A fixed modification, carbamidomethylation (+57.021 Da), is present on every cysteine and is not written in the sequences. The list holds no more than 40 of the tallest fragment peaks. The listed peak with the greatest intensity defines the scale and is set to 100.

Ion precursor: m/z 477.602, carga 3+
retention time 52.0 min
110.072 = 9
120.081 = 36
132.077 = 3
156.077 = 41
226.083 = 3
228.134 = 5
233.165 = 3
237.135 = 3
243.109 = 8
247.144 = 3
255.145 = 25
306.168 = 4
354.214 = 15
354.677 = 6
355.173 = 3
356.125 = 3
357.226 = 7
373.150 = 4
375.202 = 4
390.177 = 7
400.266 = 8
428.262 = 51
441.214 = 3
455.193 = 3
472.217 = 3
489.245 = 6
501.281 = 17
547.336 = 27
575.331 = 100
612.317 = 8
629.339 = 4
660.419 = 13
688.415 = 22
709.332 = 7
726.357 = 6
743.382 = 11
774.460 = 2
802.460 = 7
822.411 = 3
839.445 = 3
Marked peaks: y1+ +H (156.077), y2+ +V (255.145), y3+ +V (354.214), y4+ +F (501.281), y5+ +Q (629.339), y6+ +N (743.382), b3+ +RTV (357.226), b4+ +A (428.262), b5+ +F (575.331), b6+ +L (688.415), b7+ +N (802.460), y2-H2O+ (237.135), y5-NH3+ (612.317), y6-NH3+ (726.357), y7-NH3+ (839.445), a4+ (400.266), a5+ (547.336), a6+ (660.419), a7+ (774.460), int(LN) (228.134), int(NQ) (243.109), int(FV) (247.144), int(FLN) (375.202), int(NQF) (390.177), int(NQFV) (489.245), Imm-H (110.072), Imm-F (120.081)
Putative IDs:
1. RTVAFLNQFVVH: 99%
Theoretical neutral mass: 1429.7830 Da
Backbone bonds with an ion: 9 of 11
Organism: Homo sapiens
Measured neutral mass: 1429.784 Da

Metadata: The sample material stems from Homo sapiens. Fragmentation: HCD.